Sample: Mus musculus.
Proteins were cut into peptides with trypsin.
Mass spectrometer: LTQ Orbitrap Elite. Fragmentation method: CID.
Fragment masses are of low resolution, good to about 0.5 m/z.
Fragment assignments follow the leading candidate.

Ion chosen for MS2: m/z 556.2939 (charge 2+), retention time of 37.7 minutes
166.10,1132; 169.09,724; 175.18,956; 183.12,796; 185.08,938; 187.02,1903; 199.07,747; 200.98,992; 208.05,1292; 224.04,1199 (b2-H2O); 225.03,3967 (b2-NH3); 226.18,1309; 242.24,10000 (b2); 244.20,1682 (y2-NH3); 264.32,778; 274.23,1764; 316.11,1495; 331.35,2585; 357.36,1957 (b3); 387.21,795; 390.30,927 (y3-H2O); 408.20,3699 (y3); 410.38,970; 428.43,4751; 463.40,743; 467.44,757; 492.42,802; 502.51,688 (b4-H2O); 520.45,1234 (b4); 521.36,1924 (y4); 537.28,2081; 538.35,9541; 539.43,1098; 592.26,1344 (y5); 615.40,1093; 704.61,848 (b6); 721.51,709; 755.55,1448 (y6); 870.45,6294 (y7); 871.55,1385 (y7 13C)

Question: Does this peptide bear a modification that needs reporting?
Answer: No, nothing to report.

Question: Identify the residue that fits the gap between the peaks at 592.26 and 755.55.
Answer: The peaks are 163.29 apart, matching tyrosine (Y) with residue mass 163.06.

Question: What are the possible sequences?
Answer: {"LQDYAIFNK": "99%"}